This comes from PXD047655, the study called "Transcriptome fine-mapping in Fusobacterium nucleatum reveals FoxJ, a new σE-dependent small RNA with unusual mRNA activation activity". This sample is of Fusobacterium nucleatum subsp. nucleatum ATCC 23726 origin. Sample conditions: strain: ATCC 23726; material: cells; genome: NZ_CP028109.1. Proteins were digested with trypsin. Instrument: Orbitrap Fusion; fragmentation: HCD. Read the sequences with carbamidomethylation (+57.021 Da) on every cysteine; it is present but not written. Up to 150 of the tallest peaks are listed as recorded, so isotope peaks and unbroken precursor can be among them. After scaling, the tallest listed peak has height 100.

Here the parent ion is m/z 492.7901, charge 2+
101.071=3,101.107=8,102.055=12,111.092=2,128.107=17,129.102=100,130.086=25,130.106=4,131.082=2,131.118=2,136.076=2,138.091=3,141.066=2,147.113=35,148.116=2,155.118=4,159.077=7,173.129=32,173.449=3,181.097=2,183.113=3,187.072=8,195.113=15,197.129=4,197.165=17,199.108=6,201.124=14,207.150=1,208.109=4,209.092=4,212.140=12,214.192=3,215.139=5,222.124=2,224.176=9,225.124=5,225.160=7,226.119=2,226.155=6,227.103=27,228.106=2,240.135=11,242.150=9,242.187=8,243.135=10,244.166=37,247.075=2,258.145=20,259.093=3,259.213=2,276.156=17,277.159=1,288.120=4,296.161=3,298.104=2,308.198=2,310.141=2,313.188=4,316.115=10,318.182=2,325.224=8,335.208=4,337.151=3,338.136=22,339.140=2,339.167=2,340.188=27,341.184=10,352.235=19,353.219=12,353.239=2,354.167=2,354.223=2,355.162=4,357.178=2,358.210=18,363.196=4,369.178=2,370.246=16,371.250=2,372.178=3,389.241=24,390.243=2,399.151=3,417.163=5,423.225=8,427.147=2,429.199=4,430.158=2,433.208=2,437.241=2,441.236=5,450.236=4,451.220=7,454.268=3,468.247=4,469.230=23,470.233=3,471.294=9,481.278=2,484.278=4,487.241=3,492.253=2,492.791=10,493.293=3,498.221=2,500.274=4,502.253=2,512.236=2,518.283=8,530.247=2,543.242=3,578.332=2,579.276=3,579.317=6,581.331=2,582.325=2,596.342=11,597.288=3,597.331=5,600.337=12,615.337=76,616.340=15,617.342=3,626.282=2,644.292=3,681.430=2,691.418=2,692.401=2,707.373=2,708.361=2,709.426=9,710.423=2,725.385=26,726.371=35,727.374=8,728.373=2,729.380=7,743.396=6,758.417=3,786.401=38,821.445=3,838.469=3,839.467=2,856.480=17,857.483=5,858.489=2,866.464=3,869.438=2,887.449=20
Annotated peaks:
| m/z | ion |
|---|---|
| 147.113 | y1 +K |
| 276.156 | y2 +E |
| 389.241 | y3 +L |
| 518.283 | y4 +E |
| 615.337 | y5 +P |
| 743.396 | y6 +Q |
| 856.480 | y7 +L |
| 242.187 | b2 +KL |
| 370.246 | b3 +Q |
| 596.342 | b5 +PE |
| 709.426 | b6 +L |
| 838.469 | b7 +E |
| 129.102 | y1-H2O |
| 130.086 | y1-NH3 |
| 258.145 | y2-H2O |
| 500.274 | y4-H2O |
| 597.331 | y5-H2O |
| 725.385 | y6-H2O |
| 726.371 | y6-NH3 |
| 363.196 | y6-H2O²⁺ |
| 224.176 | b2-H2O |
| 225.160 | b2-NH3 |
| 352.235 | b3-H2O |
| 353.219 | b3-NH3 |
| 578.332 | b5-H2O |
| 579.317 | b5-NH3 |
| 691.418 | b6-H2O |
| 692.401 | b6-NH3 |
| 821.445 | b7-NH3 |
| 101.107 | a1 |
| 214.192 | a2 |
| 681.430 | a6 |
| 484.278 | prec-NH3²⁺ |
| 492.791 | prec²⁺ |
| 337.151 | QPE-H2O internal |
| 340.188 | PEL internal |
| 354.167 | ELE-H2O internal |
| 355.162 | QPE internal |
| 372.178 | ELE internal |
| 468.247 | LQPE internal |
| 469.230 | PELE internal |
| 101.071 | imm(Q) |
| 102.055 | imm(E) |
| 130.106 | y1-H2O 13C |
| 148.116 | y1 13C |
| 277.159 | y2 13C |
| 353.239 | b3-H2O 13C |
| 354.223 | b3-NH3 13C |
| 371.250 | b3 13C |
| 390.243 | y3 13C |
| 470.233 | PELE internal 13C |
| 493.293 | prec²⁺ 13C |
| 616.340 | y5 13C |
| 617.342 | y5 13C2 |
| 727.374 | y6-NH3 13C |
| 728.373 | y6-NH3 13C2 |
| 839.467 | b7 13C |
| 857.483 | y7 13C |
| 858.489 | y7 13C2 |
Candidate sequences:
* KLQPELEK: 99%
Error: +0.5 ppm
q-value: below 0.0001
Neutral mass: 983.566 Da
Likely interfering peptide: VTGEELNPK (2+), giving b2 201.124, y2 244.166, y3 358.210, y4 471.294, y5 600.337, y6 729.380, y7 786.401, y8 887.449